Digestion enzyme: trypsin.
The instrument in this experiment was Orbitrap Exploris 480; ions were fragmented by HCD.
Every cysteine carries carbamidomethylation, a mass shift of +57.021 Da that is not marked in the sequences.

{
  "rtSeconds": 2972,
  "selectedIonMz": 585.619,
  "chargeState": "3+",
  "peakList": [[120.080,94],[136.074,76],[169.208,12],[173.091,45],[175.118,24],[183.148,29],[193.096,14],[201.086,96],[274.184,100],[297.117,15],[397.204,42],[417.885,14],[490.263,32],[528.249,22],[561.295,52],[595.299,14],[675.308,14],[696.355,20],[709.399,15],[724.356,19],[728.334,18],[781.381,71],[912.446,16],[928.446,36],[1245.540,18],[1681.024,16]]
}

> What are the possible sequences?
AEVPLGEMFGYATDVR [0.99]

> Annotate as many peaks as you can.
  175.118 y1
  274.184 y2
  490.263 y4
  561.295 y5
  724.356 y6
  781.381 y7
  928.446 y8
  1245.540 y11
  728.334 y13^2
  201.086 b2
  397.204 b4
  696.355 b7
  173.091 a2
  528.249 internal PLGEM
  675.308 internal PLGEMF
  120.080 F immonium
  136.074 Y immonium

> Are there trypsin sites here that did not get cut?
The peptide contains none.